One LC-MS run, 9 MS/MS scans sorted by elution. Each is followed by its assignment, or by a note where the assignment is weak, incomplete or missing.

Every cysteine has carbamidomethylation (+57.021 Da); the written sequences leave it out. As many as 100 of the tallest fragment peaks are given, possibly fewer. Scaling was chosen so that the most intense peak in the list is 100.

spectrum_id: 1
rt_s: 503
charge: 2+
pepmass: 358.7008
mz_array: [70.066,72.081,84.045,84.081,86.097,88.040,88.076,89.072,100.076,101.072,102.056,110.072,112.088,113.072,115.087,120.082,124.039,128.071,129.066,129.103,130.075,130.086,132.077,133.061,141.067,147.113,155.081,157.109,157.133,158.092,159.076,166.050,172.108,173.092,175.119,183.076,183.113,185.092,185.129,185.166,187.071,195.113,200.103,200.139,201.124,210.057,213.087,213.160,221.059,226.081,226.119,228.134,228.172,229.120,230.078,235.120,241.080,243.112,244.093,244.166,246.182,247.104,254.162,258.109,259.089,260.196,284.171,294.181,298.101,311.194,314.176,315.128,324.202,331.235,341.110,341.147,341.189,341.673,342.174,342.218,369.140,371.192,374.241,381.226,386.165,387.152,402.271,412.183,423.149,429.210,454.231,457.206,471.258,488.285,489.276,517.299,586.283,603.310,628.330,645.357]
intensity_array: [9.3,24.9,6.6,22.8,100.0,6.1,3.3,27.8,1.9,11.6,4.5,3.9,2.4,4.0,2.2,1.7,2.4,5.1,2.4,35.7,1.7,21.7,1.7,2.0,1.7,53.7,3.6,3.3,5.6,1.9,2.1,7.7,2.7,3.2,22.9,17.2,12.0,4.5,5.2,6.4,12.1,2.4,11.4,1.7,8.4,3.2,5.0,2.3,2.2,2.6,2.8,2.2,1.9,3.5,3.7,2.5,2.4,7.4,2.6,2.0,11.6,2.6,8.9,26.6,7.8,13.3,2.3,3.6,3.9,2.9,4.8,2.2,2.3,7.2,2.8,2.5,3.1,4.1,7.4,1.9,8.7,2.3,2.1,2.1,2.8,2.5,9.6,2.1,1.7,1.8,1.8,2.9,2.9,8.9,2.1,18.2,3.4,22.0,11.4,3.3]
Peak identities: 84.05 -> Q-NH3 immonium | 84.08 -> K-NH3 immonium | 86.10 -> L/I immonium | 88.04 -> a1 | 101.07 -> Q immonium | 129.10 -> y1-H2O | 130.09 -> y1-NH3 | 147.11 -> y1 | 159.08 -> a2 | 187.07 -> b2 | 260.20 -> y2 | 298.10 -> b3-NH3 | 315.13 -> b3 | 331.24 -> y3 | 369.14 -> b4-NH3 | 386.17 -> b4 | 402.27 -> y4 | 429.21 -> a5 | 457.21 -> b5
Interpretation: DAQAAIK [possible, 60%]

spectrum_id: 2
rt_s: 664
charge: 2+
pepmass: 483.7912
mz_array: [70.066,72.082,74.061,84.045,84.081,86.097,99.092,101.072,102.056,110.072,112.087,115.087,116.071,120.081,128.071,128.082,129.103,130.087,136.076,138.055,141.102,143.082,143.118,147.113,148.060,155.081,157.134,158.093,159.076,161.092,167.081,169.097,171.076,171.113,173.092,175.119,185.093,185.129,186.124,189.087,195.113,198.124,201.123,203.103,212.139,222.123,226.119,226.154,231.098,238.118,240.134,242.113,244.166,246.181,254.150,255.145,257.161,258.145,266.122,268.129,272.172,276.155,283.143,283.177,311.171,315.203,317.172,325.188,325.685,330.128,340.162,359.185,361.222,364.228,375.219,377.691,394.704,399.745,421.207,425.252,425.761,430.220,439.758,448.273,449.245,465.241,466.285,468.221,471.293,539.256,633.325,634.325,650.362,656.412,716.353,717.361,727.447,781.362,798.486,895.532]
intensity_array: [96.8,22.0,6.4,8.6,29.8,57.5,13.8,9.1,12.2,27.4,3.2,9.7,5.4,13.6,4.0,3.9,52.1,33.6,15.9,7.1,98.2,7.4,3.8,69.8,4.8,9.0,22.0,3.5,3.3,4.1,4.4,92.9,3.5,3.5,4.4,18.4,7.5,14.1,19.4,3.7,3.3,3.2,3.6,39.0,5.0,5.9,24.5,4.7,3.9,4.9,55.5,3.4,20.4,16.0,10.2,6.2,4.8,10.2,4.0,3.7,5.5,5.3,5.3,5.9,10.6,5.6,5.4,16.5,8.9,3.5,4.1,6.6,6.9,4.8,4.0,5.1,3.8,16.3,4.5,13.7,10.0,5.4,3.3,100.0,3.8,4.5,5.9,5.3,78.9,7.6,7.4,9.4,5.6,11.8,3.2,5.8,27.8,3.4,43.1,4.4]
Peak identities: 70.07 -> P immonium | 72.08 -> V immonium | 84.05 -> E-H2O immonium | 84.08 -> K-NH3 immonium | 102.06 -> E immonium | 112.09 -> R-NH3 immonium | 129.10 -> y1-H2O | 130.09 -> y1-NH3 | 141.10 -> a2 | 147.11 -> y1 | 169.10 -> b2 | 212.14 -> a3 | 222.12 -> b3-H2O | 240.13 -> b3 | 258.15 -> y2-H2O | 276.16 -> y2 | 364.23 -> y6++ | 399.75 -> y7++ | 439.76 -> y8-NH3++ | 448.27 -> y8++ | 727.45 -> y6 | 798.49 -> y7 | 895.53 -> y8
Interpretation: APARPVVEK [likely, 70%]

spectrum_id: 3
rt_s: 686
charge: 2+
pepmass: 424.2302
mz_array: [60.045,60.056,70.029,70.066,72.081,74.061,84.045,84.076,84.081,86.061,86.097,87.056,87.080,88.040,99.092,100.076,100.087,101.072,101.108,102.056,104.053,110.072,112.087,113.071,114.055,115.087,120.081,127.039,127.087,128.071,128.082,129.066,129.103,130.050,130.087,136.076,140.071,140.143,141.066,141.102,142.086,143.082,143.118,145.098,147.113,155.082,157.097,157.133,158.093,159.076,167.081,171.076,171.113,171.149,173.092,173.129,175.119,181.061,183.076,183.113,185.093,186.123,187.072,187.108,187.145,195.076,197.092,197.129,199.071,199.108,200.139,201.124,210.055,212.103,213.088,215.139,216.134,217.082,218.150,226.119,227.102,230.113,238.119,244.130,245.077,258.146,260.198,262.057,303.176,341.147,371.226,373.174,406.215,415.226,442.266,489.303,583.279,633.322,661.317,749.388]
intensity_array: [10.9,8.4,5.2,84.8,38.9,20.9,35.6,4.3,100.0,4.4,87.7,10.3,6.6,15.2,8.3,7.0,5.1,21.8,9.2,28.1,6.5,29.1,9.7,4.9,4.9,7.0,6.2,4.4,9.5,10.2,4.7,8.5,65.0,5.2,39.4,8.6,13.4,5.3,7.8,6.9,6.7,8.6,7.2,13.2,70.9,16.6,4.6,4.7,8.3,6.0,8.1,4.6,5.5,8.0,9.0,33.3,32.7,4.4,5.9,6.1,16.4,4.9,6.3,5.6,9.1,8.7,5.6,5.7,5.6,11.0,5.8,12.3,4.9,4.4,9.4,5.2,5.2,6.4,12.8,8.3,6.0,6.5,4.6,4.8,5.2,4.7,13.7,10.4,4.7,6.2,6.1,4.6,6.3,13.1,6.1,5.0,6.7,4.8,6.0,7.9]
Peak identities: none
Interpretation: unidentified

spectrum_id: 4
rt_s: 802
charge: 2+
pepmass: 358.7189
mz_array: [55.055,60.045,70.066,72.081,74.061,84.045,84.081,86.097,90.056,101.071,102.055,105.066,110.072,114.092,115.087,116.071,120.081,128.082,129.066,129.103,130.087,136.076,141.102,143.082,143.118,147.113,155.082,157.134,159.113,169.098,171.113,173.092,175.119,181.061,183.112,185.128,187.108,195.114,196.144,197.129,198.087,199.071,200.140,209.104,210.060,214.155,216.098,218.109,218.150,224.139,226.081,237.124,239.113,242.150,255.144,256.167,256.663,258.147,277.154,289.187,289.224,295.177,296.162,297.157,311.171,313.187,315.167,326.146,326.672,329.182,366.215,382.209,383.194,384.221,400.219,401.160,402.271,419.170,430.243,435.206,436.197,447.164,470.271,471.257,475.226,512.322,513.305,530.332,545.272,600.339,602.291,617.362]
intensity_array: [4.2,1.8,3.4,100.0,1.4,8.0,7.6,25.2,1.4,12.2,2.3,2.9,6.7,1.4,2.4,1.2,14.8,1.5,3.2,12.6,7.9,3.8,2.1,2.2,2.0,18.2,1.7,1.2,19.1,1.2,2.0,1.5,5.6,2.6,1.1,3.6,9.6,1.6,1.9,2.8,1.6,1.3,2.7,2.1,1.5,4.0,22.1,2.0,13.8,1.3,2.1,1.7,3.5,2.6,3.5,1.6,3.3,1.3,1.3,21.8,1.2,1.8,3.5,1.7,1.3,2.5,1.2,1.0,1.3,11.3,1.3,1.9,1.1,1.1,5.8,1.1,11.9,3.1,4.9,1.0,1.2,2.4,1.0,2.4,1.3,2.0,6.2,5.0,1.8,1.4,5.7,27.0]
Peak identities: 60.05 -> S immonium | 72.08 -> V immonium | 84.05 -> Q-NH3 immonium | 84.08 -> K-NH3 immonium | 86.10 -> L/I immonium | 101.07 -> Q immonium | 115.09 -> int AA-CO | 129.10 -> y1-H2O | 130.09 -> y1-NH3 | 143.08 -> int AA | 147.11 -> y1 | 157.13 -> int IA-CO | 159.11 -> a2 | 169.10 -> b2-H2O | 185.13 -> int IA | 187.11 -> b2 | 198.09 -> int SQ-H2O | 200.14 -> y2-H2O | 214.16 -> int QI-CO | 216.10 -> int SQ | 218.15 -> y2 | 242.15 -> int QI | 256.17 -> int IAA | 289.19 -> y3 | 297.16 -> b3-H2O | 311.17 -> int SQI-H2O | 313.19 -> int QIA | 315.17 -> b3 | 329.18 -> int SQI | 400.22 -> int SQIA | 402.27 -> y4 | 513.31 -> y5-NH3 | 530.33 -> y5 | 600.34 -> y6-NH3 | 617.36 -> y6
Interpretation: VSQIAAK [probable, 95%]
Explained intensity: 73%
Cleavages seen: 6 of 6
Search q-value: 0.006
Taxon: Caenorhabditis elegans
Residues the ladder does not order: none

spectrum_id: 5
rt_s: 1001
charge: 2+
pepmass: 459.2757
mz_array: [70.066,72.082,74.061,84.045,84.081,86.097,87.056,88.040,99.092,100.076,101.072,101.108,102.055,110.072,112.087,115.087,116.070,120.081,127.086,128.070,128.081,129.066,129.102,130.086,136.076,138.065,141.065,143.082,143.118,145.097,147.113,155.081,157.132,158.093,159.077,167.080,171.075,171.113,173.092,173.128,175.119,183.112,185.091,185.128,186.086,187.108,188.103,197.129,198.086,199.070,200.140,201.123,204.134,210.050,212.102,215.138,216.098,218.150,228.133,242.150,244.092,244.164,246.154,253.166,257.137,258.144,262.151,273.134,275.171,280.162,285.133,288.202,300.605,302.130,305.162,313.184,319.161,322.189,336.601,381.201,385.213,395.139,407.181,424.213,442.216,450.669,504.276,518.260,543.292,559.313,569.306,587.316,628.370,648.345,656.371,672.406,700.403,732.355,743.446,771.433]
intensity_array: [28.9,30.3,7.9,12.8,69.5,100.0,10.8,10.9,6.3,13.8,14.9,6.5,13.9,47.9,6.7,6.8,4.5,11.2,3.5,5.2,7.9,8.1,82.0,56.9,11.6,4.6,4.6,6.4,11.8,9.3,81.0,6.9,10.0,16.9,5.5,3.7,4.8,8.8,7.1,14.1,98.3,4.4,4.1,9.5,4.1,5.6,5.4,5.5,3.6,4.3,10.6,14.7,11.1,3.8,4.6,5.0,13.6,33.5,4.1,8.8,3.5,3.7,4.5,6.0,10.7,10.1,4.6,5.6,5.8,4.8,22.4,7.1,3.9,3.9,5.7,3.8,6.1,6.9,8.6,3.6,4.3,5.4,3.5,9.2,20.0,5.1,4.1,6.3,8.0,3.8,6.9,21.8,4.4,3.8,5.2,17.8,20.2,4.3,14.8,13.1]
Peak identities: 74.06 -> T immonium | 84.08 -> K-NH3 immonium | 86.10 -> L/I immonium | 88.04 -> D immonium | 101.11 -> K immonium | 112.09 -> R-NH3 immonium | 129.10 -> y1-H2O | 130.09 -> y1-NH3 | 147.11 -> y1 | 200.14 -> y2-H2O | 201.12 -> y2-NH3 | 218.15 -> y2 | 253.17 -> b2-NH3 | 385.21 -> b3 | 569.31 -> b5-H2O | 587.32 -> b5 | 648.35 -> y6 | 672.41 -> a6 | 700.40 -> b6 | 743.45 -> a7 | 771.43 -> b7
Interpretation: LRDTTLAK [likely, 70%]

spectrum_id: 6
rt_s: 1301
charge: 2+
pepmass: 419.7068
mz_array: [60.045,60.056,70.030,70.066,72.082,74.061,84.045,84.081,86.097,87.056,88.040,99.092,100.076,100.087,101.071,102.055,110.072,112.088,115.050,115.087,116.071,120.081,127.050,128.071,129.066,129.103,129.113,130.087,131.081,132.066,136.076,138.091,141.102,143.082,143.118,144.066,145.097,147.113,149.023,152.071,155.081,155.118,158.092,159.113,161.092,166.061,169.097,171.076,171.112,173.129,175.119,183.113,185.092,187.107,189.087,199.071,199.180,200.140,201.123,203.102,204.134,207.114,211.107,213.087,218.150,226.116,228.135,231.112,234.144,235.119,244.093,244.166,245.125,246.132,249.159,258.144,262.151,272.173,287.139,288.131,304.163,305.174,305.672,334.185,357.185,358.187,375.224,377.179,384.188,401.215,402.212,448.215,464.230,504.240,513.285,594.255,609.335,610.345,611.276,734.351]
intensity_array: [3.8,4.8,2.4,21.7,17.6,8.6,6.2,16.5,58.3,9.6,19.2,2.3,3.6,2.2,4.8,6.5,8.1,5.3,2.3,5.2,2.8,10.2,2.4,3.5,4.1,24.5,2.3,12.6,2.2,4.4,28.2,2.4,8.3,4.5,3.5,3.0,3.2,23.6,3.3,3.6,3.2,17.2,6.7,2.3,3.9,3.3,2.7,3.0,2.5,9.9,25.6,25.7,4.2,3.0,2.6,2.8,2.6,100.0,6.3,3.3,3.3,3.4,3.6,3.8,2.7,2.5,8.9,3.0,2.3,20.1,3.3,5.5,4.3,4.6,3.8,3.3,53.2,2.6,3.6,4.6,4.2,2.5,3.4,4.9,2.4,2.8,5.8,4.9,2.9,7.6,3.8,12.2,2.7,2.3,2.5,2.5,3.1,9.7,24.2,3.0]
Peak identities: 60.05 -> S immonium | 86.10 -> L/I immonium | 87.06 -> a1 | 88.04 -> D immonium | 112.09 -> R-NH3 immonium | 129.11 -> R immonium | 136.08 -> Y immonium | 158.09 -> y1-NH3 | 175.12 -> y1 | 200.14 -> a2 | 211.11 -> b2-NH3 | 228.14 -> b2 | 245.13 -> y2-NH3 | 262.15 -> y2 | 377.18 -> y3 | 448.22 -> y4 | 594.26 -> y5-NH3 | 611.28 -> y5
Interpretation: NLYADSR [probable, 90%]
Explained intensity: 44%
Cleavages seen: 5 of 6
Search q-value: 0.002
Taxon: Caenorhabditis elegans
Residues the ladder does not order: N1-L2

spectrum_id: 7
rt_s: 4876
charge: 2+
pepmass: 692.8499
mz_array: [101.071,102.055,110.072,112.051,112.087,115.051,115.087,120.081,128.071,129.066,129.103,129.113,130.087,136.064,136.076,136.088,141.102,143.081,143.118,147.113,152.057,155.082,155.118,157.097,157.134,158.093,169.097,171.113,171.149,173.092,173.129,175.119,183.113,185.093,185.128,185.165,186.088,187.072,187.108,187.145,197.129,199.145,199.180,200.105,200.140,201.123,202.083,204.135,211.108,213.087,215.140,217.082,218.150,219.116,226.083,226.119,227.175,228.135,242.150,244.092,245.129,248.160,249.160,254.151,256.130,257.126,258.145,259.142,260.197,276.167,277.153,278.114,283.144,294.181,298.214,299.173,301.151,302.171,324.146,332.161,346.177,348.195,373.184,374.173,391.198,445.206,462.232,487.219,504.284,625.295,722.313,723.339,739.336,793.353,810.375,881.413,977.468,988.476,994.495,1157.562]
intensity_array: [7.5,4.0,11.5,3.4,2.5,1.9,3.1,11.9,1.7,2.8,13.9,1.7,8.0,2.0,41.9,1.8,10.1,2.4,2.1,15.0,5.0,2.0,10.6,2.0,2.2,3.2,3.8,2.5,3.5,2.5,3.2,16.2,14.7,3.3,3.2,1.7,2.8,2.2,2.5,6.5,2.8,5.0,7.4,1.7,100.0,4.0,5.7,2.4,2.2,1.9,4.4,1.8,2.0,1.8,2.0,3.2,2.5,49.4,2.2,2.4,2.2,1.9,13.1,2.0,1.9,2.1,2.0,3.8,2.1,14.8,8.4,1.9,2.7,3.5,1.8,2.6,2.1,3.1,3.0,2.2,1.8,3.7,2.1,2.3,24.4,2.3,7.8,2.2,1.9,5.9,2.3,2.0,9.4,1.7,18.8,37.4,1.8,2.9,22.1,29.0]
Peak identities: none
Interpretation: not identified

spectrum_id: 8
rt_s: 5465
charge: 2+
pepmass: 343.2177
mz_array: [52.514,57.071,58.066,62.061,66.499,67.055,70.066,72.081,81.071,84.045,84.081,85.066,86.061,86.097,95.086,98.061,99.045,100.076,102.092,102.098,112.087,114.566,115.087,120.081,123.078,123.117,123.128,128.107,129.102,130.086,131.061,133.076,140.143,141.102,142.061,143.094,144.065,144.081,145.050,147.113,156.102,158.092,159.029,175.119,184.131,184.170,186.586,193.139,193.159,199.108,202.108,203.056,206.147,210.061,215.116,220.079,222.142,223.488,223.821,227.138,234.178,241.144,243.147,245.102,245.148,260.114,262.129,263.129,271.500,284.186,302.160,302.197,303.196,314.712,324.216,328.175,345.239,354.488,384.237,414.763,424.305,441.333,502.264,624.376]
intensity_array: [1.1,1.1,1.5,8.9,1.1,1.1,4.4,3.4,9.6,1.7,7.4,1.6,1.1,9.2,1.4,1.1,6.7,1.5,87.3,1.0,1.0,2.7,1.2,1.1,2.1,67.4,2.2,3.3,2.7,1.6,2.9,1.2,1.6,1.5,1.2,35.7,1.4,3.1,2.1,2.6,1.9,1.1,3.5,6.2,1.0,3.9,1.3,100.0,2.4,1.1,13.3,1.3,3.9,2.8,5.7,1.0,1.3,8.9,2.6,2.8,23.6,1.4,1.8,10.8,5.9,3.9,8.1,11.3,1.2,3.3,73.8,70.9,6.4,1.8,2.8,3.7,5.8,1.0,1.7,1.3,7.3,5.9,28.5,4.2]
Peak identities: none
Interpretation: no peptide assigned

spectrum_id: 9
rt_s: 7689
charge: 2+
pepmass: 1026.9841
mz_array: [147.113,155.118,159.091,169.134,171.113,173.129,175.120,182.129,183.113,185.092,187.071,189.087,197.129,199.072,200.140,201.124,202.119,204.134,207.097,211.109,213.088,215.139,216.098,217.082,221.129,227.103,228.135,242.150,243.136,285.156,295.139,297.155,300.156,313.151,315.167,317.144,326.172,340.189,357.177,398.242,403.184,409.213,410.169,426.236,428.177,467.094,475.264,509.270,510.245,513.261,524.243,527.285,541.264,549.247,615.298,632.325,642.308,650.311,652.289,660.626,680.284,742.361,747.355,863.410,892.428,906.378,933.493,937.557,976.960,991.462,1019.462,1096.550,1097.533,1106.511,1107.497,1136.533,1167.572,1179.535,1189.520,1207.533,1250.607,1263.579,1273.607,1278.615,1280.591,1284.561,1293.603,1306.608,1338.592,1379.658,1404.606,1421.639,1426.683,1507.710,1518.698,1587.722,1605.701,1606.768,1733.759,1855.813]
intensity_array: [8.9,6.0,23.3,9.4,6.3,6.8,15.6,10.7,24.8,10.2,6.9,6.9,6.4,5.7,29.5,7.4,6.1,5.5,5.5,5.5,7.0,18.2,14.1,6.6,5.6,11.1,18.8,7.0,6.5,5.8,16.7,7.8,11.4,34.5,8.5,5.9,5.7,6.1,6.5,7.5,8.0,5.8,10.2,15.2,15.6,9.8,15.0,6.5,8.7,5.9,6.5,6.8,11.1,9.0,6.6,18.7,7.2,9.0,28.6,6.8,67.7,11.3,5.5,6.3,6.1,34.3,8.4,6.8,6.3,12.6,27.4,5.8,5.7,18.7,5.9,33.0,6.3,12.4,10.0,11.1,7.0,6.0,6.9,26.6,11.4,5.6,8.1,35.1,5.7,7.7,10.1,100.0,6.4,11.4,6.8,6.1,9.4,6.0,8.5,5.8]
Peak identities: none
Interpretation: no peptide assigned

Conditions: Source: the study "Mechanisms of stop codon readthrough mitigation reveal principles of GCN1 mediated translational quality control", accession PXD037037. The study's record names Caenorhabditis elegans and Homo sapiens. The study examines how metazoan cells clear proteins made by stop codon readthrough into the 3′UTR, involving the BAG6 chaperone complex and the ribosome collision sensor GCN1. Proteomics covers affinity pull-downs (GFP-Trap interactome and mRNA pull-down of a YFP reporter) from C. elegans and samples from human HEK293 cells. Protease used: trypsin. Instrument: Q Exactive HF (fragmentation by HCD).